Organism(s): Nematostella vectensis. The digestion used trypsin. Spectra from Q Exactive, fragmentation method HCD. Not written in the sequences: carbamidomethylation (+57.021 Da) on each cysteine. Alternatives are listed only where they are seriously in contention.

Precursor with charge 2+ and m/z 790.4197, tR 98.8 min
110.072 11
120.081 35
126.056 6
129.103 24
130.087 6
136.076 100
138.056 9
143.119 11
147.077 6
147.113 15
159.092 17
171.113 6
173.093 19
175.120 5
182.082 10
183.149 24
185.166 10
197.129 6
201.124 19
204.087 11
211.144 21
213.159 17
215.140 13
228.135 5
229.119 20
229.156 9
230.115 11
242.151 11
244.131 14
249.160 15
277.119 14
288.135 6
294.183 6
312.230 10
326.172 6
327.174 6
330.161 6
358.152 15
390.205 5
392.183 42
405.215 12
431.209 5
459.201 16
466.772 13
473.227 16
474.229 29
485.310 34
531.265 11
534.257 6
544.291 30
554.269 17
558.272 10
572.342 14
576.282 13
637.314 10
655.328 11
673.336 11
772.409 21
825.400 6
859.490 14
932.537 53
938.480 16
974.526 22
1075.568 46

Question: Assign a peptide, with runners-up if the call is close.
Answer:
1) LDYLTDSSISPLQK | 99%

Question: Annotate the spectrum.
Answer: 129.103 y1-H2O+, 130.087 y1-NH3+, 136.076 Imm-Y, 147.113 y1+, 201.124 a2+, 229.119 b2+, 392.183 b3+, 485.310 y4+, 572.342 y5+, 859.490 y8+, 974.526 y9+, 1075.568 y10+

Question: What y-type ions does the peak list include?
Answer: y1, y4, y5, y8, y9 and y10.

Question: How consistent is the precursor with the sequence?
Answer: That is an error of +6.8 ppm, since the calculated m/z is 790.4143.

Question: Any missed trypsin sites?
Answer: No missed cleavages.

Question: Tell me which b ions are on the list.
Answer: b2 and b3.